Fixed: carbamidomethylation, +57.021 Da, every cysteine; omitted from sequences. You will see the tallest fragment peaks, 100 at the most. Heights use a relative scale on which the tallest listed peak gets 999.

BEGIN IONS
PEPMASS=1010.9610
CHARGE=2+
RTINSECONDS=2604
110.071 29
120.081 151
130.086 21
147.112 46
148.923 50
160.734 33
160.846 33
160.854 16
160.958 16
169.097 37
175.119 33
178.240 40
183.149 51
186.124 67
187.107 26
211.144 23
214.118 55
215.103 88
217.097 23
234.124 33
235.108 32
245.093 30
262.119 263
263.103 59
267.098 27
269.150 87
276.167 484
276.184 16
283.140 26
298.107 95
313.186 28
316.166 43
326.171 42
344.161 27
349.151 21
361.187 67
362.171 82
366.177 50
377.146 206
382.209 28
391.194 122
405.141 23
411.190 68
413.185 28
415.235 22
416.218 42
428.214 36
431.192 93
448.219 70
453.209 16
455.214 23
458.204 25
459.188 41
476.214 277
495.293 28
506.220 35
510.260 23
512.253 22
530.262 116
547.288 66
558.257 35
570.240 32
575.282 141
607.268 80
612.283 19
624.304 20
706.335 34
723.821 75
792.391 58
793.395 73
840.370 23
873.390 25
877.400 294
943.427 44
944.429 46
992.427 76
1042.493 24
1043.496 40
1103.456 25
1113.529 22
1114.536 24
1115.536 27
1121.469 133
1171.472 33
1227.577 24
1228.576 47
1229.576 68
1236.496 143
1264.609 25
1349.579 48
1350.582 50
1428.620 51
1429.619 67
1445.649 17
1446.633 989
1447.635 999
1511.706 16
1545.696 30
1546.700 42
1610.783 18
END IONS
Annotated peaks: 120.081 imm. F, 175.119 y1, 183.149 internal PL-CO, 186.124 internal NV-CO, 187.107 a2, 211.144 internal PL, 214.118 internal NV, 215.103 b2, 234.124 internal FN-CO, 235.108 internal DF-CO, 262.119 internal FN, 263.103 internal DF, 276.167 y2, 326.171 internal PLD, 344.161 b3-H2O, 361.187 internal FNV, 362.171 b3, 377.146 internal DFN, 391.194 y3, 448.219 a4, 455.214 internal PLDE, 458.204 b4-H2O, 459.188 b4-NH3, 476.214 b4, 506.220 y4, 547.288 a5, 558.257 b5-NH3, 570.240 internal PLDEN[Deamidated], 575.282 b5, 607.268 y5, 706.335 y6, 723.821 y13 2+, 877.400 y8, 992.427 y9, 1103.456 y10-H2O, 1121.469 y10, 1236.496 y11, 1349.579 y12, 1350.582 y12 isotope, 1428.620 y13-H2O, 1429.619 y13-NH3, 1446.633 y13, 1447.635 y13 isotope, 1545.696 y14, 1546.700 y14 isotope
Possible sequences:
#1 VDFNVPLDEN[Deamidated]GNVTDDTR (confidence 99%)
PTMs: deamidation on N10
Precursor mass error: +2.6 ppm
Matched intensity: 74%
Cleavages seen: 15 of 17
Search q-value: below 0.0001
Protein's organism: Prevotella intermedia
Order not shown by the fragments: V1-D2, G11-N12

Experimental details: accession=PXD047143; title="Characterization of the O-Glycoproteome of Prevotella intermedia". The sample derives from Prevotella intermedia ATCC 25611 = DSM 20706. Sample conditions: strain: ATCC 25611. The digesting enzyme was trypsin. Fragmentation: HCD; instrument: Orbitrap Fusion Lumos.